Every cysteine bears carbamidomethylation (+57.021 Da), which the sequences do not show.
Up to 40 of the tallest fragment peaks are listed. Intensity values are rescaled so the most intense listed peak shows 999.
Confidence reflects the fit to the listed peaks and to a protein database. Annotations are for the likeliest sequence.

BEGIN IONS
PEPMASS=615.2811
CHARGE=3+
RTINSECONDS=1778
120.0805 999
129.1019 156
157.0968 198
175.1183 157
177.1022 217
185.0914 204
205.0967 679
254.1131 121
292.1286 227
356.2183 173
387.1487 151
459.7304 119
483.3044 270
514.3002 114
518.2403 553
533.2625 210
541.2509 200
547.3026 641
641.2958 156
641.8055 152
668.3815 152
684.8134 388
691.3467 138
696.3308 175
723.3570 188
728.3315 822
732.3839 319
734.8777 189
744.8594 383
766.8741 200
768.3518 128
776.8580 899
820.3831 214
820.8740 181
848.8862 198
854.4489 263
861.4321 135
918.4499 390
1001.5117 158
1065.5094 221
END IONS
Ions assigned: Imm-F 120.0805 | y14++ 776.8580 | y13++ 728.3315 | b2 205.0967 | y4 547.3026 | y14+++ 518.2403 | y8 918.4499 | y12++ 684.8134 | y14-CH4SO++ 744.8594 | y6 732.3839 | y4-CH4SO 483.3044 | y8-CH4SO 854.4489 | b3 292.1286 | y9 1065.5094 | a2 177.1022 | y15++ 820.3831 | y9++ 533.2625 | internal SP 185.0914 | internal SP-CO 157.0968 | y16++ 848.8862 | y13-CH4SO++ 696.3308 | y9-CH4SO 1001.5117 | y1 175.1183 | y11++ 641.2958 | y6-CH4SO 668.3815 | y7 861.4321 | y14-NH3++ 768.3518 | y8++ 459.7304
Top hit: FGSPSSSEFGEGQPM(+15.99)KR (99%)
Modifications: oxidation on M15 | Elemental formula: C78H118N22O28S | Mass error: +0.4 ppm | Bonds covered: 12 of 16 | Protein's organism: Toxoplasma gondii | Stretches of unproven order: S7-E8, G12-Q13, P14-K16

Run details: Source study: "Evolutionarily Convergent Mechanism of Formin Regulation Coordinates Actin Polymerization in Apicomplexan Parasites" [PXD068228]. Material from Toxoplasma gondii ME49 was analysed. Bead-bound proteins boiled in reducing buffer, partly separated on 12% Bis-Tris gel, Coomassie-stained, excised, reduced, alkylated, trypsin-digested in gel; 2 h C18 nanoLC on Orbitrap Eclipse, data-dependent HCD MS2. Conditions of this sample: strain: ME49; extract: in-gel tryptic digest. Proteins were proteolysed with trypsin. Mass spectrometer: Orbitrap Eclipse.